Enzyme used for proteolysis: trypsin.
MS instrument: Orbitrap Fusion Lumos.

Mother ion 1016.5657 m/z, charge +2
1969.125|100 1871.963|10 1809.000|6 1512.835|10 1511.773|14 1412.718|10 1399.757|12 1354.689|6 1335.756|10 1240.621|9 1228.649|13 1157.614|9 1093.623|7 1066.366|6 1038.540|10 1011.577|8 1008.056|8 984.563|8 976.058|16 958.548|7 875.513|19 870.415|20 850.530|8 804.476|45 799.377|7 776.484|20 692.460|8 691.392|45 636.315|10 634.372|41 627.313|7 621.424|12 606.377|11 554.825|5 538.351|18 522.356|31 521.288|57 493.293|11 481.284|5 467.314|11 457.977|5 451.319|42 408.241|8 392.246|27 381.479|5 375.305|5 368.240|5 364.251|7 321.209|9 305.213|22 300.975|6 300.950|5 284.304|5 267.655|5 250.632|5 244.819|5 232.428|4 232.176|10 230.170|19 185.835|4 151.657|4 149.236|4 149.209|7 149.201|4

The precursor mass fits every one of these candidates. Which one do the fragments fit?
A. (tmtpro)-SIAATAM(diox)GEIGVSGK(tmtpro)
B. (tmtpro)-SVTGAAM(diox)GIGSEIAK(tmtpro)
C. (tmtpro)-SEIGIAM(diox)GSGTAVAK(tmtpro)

Answer: C, (tmtpro)-SEIGIAM(diox)GSGTAVAK(tmtpro). Ion matches (b and y): 2 for A, 3 for B and 14 for C.

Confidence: fairly high, 90%
Peak identities:
y(1) +K(tmtpro)	451.319
y(2) +A	522.356
y(3) +V	621.424
y(4) +A	692.460
y(6) +GT	850.530
y(9) +M(diox)GS	1157.614
y(10) +A	1228.649
b(1) +(tmtpro)-S	392.246
b(2) +E	521.288
b(3) +I	634.372
b(4) +G	691.392
b(5) +I	804.476
b(6) +A	875.513
b(7) +M(diox)	1038.540
y(5)-NH3	776.484
a(1)	364.251
a(2)	493.293
a(3)	606.377
precursor-NH3++	1008.056
tag ion	305.213